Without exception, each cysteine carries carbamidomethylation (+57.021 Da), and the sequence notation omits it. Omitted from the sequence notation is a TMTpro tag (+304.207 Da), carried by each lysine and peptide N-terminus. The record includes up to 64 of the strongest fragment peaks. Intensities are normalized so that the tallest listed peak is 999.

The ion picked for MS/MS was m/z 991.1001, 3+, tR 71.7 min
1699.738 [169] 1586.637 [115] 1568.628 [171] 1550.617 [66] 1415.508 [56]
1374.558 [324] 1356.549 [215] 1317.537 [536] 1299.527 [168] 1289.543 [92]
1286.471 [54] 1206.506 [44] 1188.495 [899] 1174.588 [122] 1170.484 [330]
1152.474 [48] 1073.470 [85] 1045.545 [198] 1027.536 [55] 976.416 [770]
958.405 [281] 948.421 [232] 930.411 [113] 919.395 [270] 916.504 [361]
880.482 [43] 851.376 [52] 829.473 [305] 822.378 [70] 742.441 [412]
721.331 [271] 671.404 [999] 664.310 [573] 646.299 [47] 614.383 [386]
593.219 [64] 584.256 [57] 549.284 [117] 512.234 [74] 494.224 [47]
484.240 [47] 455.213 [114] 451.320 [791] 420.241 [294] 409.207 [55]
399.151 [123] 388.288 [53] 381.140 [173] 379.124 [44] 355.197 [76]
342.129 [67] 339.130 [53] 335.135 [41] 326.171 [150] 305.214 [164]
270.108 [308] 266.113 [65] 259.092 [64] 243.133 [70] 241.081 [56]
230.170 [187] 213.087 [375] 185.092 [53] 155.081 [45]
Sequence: DEDGES(ph)GPDEGPDLEESSAGYK
Confidence: 0.99
Modified residues: phosphorylation on S6
Formula: C108[13C]14H186N25[15N]4O54P
Precursor error: -0.1 ppm
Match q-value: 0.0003
From protein: Histone deacetylase 5 (Hdac5, Q9Z2V6)
Residues: 595-616
Organism: Mus musculus
Order not shown by the fragments: E5-D9, G11-L14
Ion assignments: 451.320 is y1 | 614.383 is y2 | 671.404 is y3 | 742.441 is y4 | 829.473 is y5 | 916.504 is y6 | 1045.545 is y7 | 1174.588 is y8 | 420.241 is b1 | 549.284 is b2 | 664.310 is b3 | 721.331 is b4 | 1286.471 is b9 | 1415.508 is b10 | 1027.536 is y7-H2O | 646.299 is b3-H2O | 919.395 is b6-H3PO4 | 976.416 is b7-H3PO4 | 1073.470 is b8-H3PO4 | 1188.495 is b9-H3PO4 | 1317.537 is b10-H3PO4 | 1374.558 is b11-H3PO4 | 1586.637 is b13-H3PO4 | 155.081 is internal GP | 185.092 is internal PD-CO | 213.087 is internal PD | 241.081 is internal EE-H2O | 243.133 is internal LE | 259.092 is internal EE | 270.108 is internal GPD | 326.171 is internal PDL | 342.129 is internal PDE | 399.151 is internal GPDE | 455.213 is internal PDLE | 584.256 is internal PDLEE | 305.214 is intact tag

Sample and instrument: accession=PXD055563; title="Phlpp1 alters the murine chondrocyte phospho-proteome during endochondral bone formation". The material is from Mus musculus. Sample conditions: material: chondrocytes; extract: phosphopeptide enriched (Fe-NTA); fraction: 12. Digestion of the proteins employed trypsin. For these measurements the instrument was Orbitrap Fusion Lumos.